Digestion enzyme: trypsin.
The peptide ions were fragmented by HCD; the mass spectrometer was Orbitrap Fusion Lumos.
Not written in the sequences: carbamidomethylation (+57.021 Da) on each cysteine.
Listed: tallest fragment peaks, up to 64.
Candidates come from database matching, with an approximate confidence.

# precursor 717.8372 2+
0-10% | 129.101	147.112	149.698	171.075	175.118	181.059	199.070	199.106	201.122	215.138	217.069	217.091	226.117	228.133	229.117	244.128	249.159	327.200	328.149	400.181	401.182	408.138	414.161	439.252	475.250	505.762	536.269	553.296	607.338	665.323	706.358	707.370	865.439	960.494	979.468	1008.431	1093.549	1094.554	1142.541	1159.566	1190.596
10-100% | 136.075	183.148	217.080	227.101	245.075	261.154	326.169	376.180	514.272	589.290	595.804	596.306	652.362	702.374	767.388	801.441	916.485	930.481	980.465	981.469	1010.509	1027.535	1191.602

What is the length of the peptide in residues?
Number of residues: 12.

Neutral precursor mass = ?
1433.660 Da, from (m/z − 1.00728) × 2.

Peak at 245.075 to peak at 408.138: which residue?
The distance between the peaks is 163.063, which fits the residue mass of tyrosine (Y), 163.063.

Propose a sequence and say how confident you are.
DEYPEVLNVDNK, 99%

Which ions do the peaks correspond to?
129.101 → y1-H2O
136.075 → imm Y
147.112 → y1
199.106 → int. PE-CO
201.122 → int. EV-CO
217.080 → a2
227.101 → int. PE
228.133 → int. LN
229.117 → int. EV
244.128 → y2-NH3
245.075 → b2
261.154 → y2
326.169 → int. PEV
327.200 → int. VLN
376.180 → y3
408.138 → b3
439.252 → int. PEVL
475.250 → y4
505.762 → y9-NH3²⁺
514.272 → y9²⁺
553.296 → int. PEVLN
589.290 → y5
595.804 → y10²⁺
652.362 → int. PEVLNV
702.374 → y6
801.441 → y7
930.481 → y8
1010.509 → y9-NH3
1027.535 → y9
1190.596 → y10

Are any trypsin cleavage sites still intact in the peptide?
None present.

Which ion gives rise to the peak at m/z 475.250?
At m/z 475.250: y4, corresponding to the last 4 residues (VDNK), charge 1+.

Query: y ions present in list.
y1, y2, y3, y4, y5, y6, y7, y8, y9 and y10.